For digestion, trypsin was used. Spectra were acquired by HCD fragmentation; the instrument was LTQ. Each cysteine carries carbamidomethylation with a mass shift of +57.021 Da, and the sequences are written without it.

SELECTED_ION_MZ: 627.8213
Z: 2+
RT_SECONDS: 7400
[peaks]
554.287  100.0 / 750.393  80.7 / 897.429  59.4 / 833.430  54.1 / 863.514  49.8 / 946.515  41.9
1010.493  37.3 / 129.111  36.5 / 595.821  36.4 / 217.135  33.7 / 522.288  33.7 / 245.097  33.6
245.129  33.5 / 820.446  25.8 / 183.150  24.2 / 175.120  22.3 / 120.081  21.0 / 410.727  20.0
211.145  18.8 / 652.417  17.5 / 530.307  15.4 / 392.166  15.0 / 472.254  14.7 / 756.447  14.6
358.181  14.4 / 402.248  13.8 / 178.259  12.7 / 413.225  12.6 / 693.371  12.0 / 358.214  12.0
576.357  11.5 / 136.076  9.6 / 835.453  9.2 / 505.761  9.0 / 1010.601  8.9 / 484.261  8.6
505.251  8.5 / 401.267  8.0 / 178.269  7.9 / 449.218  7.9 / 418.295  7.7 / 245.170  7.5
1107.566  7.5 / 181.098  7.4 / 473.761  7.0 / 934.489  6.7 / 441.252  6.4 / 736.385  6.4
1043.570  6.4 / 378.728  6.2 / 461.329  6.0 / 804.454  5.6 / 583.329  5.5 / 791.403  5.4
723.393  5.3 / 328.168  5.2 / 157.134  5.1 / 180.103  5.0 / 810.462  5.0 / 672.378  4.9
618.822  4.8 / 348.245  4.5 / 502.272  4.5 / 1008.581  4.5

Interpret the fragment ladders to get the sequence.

Precursor neutral mass is 1253.628 Da (m/z 627.8213, charge state 2+).

Start at 19.018 (water plus a proton) and follow the y series from the C-terminus:
y1 175.120: +156.102 = R
y ion 402.248: +227.128 = a gap, perhaps A + R, or L/I + N, or Q + V
y ion 530.307: +128.059 = Q
y ion 693.371: +163.064 = Y
y ion 750.393: +57.022 = G
y ion 897.429: +147.036 = M(+15.99)
y ion 1107.566: +210.137 = a gap, perhaps L/I + P
The last y ion falls 147.07 short of MH+, which corresponds to F

b series, N-terminal residue first, counted from a proton (1.007):
b2 245.129: +244.122 = a gap, perhaps F + P, or L/I + M
b3 358.214: +113.085 = L/I
b4 505.251: +147.037 = M(+15.99)

The complement of y 1107.566 lies 97.05 from b 245.129: P

Putting the steps together: FPLM(+15.99)GYQ[227.128 Da]R. This is not a full sequence. L stands for leucine or isoleucine, which have the same mass.

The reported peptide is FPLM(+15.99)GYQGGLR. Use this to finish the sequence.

227.128 Da is GGL, whose residues add up to 227.127.
Calculated mass 1253.623 Da; observed 1253.628 Da.

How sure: 0.99
Ion assignments: 120.081 [F immonium], 136.076 [Y immonium], 175.120 [y1], 183.150 [PL-CO internal], 211.145 [PL internal], 217.135 [a2], 245.129 [b2], 358.181 [PLM(+15.99) internal], 358.214 [b3], 402.248 [y4], 441.252 [b4-CH4SO], 449.218 [y8 2+], 473.761 [y9-CH4SO 2+], 505.251 [b4], 505.761 [y9 2+], 522.288 [y10-CH4SO 2+], 530.307 [y5], 554.287 [y10 2+], 595.821 [prec-CH4SO 2+], 618.822 [prec-H2O 2+], 693.371 [y6], 750.393 [y7], 833.430 [y8-CH4SO], 897.429 [y8], 946.515 [y9-CH4SO], 1043.570 [y10-CH4SO], 1107.566 [y10]